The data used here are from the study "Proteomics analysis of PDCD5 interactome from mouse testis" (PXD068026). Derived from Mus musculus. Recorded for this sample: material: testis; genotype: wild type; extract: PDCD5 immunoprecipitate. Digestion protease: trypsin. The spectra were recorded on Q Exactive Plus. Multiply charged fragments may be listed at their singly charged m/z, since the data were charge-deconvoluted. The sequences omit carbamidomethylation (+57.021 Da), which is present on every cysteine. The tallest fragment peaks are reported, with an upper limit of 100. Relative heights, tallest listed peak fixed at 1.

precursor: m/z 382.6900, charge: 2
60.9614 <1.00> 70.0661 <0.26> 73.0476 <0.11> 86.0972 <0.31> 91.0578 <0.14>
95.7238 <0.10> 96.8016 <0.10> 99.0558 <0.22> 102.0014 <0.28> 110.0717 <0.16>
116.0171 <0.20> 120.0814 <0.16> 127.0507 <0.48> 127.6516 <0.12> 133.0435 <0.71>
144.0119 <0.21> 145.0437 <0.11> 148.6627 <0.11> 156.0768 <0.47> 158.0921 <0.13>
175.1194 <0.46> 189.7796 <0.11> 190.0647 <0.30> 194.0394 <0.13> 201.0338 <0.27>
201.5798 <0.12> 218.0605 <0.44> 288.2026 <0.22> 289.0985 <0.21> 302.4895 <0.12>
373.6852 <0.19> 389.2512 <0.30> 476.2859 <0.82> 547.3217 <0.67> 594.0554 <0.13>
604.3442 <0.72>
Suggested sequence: CGASTIR [high]
Monoisotopic mass: 763.3647 Da
Bonds covered: 6 of 6
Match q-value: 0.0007
Precursor neutral mass: 763.365 Da
Ion assignments: y1 = 175.1194 | y2 = 288.2026 | y3 = 389.2512 | y4 = 476.2859 | y5 = 547.3217 | y6 = 604.3442 | b2 = 218.0605 | b3 = 289.0985 | y1-17 = 158.0921 | a1 = 133.0435 | a2 = 190.0647 | precursor-18^2+ = 373.6852 | imm. L/I = 86.0972